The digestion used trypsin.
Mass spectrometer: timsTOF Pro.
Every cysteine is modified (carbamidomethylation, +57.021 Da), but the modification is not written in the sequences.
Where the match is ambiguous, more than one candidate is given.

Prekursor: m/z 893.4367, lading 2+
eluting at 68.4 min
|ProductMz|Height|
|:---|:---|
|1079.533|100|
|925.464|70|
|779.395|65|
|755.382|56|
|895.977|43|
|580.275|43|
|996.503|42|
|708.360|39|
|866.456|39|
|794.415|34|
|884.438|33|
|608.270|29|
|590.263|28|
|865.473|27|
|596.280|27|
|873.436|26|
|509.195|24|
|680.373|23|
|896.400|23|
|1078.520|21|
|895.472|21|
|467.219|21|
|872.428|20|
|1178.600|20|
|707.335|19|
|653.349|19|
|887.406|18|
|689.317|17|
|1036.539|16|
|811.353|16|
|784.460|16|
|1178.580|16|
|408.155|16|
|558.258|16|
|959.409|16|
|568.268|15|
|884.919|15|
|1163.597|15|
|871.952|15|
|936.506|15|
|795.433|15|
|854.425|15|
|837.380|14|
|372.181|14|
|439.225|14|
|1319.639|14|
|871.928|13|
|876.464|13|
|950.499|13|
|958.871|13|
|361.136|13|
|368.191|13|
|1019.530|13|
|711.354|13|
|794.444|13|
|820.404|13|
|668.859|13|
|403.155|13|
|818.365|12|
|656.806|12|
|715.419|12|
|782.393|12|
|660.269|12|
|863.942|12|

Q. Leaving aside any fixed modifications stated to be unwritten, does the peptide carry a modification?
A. Yes. Modification list: carbamylation on K8.

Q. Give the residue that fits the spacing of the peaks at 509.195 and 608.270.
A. gap=99.075; residue=valine (V); residue mass=99.068

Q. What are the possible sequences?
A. FMETVVEK[+43.0058]ALQEYR (very likely)

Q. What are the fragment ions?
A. y3 (467.219), y5 (708.360), y6 (779.395), y7 (950.499), y8 (1079.533), y9 (1178.600), b3 (408.155), b4 (509.195), b5 (608.270), b6 (707.335), b9 (1078.520), b11 (1319.639), b5-H2O (590.263), b6-H2O (689.317), b7-H2O (818.365), a5 (580.275), parent-H2O^2+ (884.438), parent-NH3^2+ (884.919), int EK[+43.0058]A (372.181)

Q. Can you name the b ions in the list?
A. b3, b4, b5, b6, b9 and b11.